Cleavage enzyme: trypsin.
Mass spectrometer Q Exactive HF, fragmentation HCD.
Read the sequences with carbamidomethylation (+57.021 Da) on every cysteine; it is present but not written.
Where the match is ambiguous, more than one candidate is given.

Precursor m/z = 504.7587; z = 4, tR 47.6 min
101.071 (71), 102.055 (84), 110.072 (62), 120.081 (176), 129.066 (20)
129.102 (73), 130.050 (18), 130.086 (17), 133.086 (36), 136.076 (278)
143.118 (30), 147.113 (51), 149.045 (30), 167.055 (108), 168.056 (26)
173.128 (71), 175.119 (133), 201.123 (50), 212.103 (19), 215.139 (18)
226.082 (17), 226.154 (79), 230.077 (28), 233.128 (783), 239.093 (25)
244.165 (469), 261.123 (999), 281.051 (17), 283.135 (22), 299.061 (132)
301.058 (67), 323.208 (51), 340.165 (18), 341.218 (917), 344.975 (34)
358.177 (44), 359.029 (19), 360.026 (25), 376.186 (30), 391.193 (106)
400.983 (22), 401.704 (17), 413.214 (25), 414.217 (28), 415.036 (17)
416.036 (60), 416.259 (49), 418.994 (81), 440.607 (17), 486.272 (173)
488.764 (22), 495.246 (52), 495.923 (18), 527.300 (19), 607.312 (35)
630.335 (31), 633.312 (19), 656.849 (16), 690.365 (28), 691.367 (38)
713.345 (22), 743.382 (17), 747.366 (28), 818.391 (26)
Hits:
1. IKHTAIDGGTFQNEITDR 60%
Neutral mass: 2015.006 Da
Ions assigned:
101.071 (71) imm Q, 102.055 (84) imm E, 110.072 (62) imm H, 120.081 (176) imm F, 129.066 (20) ?
129.102 (73) ?, 130.050 (18) ?, 130.086 (17) ?, 133.086 (36) ?, 136.076 (278) ?
143.118 (30) ?, 147.113 (51) ?, 149.045 (30) ?, 167.055 (108) ?, 168.056 (26) ?
173.128 (71) ?, 175.119 (133) y1, 201.123 (50) ?, 212.103 (19) ?, 215.139 (18) ?
226.082 (17) ?, 226.154 (79) ?, 230.077 (28) ?, 233.128 (783) ?, 239.093 (25) ?
244.165 (469) ?, 261.123 (999) ?, 281.051 (17) ?, 283.135 (22) ?, 299.061 (132) ?
301.058 (67) ?, 323.208 (51) ?, 340.165 (18) ?, 341.218 (917) ?, 344.975 (34) ?
358.177 (44) ?, 359.029 (19) ?, 360.026 (25) ?, 376.186 (30) ?, 391.193 (106) y3
400.983 (22) ?, 401.704 (17) ?, 413.214 (25) ?, 414.217 (28) ?, 415.036 (17) ?
416.036 (60) ?, 416.259 (49) ?, 418.994 (81) ?, 440.607 (17) ?, 486.272 (173) y4-H2O
488.764 (22) b10-H2O++, 495.246 (52) ?, 495.923 (18) ?, 527.300 (19) ?, 607.312 (35) ?
630.335 (31) ?, 633.312 (19) y5, 656.849 (16) ?, 690.365 (28) ?, 691.367 (38) ?
713.345 (22) ?, 743.382 (17) ?, 747.366 (28) y6, 818.391 (26) ?